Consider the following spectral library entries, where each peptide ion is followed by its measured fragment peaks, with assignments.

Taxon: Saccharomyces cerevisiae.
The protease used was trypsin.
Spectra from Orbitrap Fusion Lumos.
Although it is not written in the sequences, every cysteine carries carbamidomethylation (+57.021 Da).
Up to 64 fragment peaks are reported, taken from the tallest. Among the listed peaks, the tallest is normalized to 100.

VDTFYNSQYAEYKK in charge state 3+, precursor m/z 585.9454
1293.613 (58) y10
1276.589 (18) y10-NH3
1130.548 (96) y9
1113.525 (27) y9-NH3
1016.506 (90) y8
985.467 (15)
944.557 (26)
930.491 (15)
928.923 (50)
912.447 (18) y7-NH3
900.413 (25)
831.883 (56)
829.528 (29)
828.882 (33) y13^2
819.877 (19) y13-H2O^2
801.415 (100) y6
775.341 (45)
771.366 (39) y12^2
747.685 (41)
720.844 (38) y11^2
717.826 (17)
688.451 (24)
671.425 (29)
657.314 (16)
647.310 (61) y10^2
638.798 (17) y10-NH3^2
638.353 (70) y5
619.618 (22)
600.609 (23)
595.792 (20)
588.351 (34)
567.314 (35) y4
565.778 (19) y9^2
472.782 (95)
438.271 (46) y3
415.268 (13)
401.271 (61)
364.150 (26) DTF internal
346.140 (51) DTF-H2O internal
343.161 (13)
336.215 (85)
318.145 (15)
316.150 (17) b3
311.139 (13) FY internal
298.140 (14) b3-H2O
292.166 (24) YK internal
283.144 (32) FY-CO internal
278.113 (25) YN internal
275.208 (26) y2
272.124 (21)
249.123 (36) TF internal
235.075 (31)
229.118 (13)
221.128 (87) TF-CO internal
217.082 (16) DT internal
215.103 (83) b2
201.123 (20)
187.108 (68) a2
175.119 (20)
169.097 (44)
147.113 (23) y1
136.076 (77) Imm-Y
129.102 (39) y1-H2O
120.081 (47) Imm-F
ID confidence: secure